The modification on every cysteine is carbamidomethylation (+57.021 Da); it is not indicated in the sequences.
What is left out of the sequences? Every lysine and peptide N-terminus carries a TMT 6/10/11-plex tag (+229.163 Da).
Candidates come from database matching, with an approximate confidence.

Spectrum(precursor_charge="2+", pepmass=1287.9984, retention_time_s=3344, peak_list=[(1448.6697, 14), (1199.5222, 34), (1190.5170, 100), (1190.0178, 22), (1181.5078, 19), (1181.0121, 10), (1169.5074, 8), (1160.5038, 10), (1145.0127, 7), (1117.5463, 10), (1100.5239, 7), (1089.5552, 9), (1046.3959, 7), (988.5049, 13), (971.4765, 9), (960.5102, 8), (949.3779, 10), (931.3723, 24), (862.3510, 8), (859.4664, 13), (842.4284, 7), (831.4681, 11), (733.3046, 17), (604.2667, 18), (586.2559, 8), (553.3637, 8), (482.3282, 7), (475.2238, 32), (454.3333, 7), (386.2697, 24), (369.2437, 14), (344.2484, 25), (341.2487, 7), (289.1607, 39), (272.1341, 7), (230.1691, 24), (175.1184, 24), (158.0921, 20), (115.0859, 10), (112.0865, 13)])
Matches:
1. RIACEEEFS(ph)DS(ph)EEEGEGGR 99%
Modifications: phosphorylation on S9 and phosphorylation on S11 | Theoretical neutral mass: 2573.9822 Da | Precursor mass error: +0.0 ppm | Share of listed intensity explained: 58% | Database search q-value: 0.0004 | Protein's organism: Homo sapiens
Annotated peaks: 112.0865 imm(R-NH3) | 158.0921 y1-NH3 | 175.1184 y1 | 230.1691 whole tag | 272.1341 y3-NH3 | 289.1607 y3 | 386.2697 b1 | 475.2238 y5 | 482.3282 b2-NH3 | 553.3637 b3-NH3 | 586.2559 y6-H2O | 604.2667 y6 | 733.3046 y7 | 831.4681 a5 | 842.4284 b5-NH3 | 859.4664 b5 | 862.3510 y8 | 931.3723 y9-H3PO4 | 960.5102 a6 | 971.4765 b6-NH3 | 988.5049 b6 | 1046.3959 y10-H3PO4 | 1089.5552 a7 | 1100.5239 b7-NH3 | 1117.5463 b7 | 1448.6697 b10-H3PO4

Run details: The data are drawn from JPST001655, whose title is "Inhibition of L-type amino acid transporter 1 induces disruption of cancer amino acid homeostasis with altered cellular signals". The origin of the sample is Homo sapiens. The sample: material: biliary tract cancer cells; strain: KKU-100; time: 15 min; extract: Fe(III)-IMAC phosphopeptide enrichment. The digesting enzyme was trypsin. These spectra were measured on Q Exactive.